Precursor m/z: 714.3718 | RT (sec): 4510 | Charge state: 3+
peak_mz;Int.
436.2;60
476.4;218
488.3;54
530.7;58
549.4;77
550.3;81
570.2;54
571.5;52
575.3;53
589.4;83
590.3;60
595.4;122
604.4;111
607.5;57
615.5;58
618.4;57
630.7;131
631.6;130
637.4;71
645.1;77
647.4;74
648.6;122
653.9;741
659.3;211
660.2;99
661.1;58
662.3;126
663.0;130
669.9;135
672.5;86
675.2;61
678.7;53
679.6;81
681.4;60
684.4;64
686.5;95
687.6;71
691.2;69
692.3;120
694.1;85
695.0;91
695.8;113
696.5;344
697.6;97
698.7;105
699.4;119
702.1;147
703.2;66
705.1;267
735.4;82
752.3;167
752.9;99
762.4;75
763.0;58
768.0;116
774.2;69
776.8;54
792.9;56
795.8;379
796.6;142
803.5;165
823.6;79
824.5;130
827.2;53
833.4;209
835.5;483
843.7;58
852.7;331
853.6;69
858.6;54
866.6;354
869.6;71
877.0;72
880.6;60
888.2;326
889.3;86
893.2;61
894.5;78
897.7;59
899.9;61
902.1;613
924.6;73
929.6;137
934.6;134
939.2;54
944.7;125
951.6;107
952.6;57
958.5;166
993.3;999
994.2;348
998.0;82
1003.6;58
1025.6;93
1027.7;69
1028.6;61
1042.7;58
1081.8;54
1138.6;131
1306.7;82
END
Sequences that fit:
1. VRTDPTYPAGFMDVISIEK selected as M+2: uncertain
Observed mass: 2140.094 Da (M+2 peak)
Interpreted peaks:
m/z 476.4: y4
m/z 571.5: y5-H2O
m/z 589.4: y5
m/z 653.9: y12^2+
m/z 735.4: y13^2+
m/z 803.5: y7
m/z 833.4: b7
m/z 934.6: y8
m/z 1138.6: y10
m/z 1306.7: y12

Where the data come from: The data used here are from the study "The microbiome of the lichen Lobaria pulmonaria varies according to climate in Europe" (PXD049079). Sample conditions: organism: Lobaria pulmonaria; material: lichen thallus; extract: SDS-PAGE gel band tryptic digest. The peptides result from digestion with trypsin. How were the spectra acquired? On LTQ Orbitrap Elite, using CID. The fragment scans are low resolution (about ±0.5 m/z).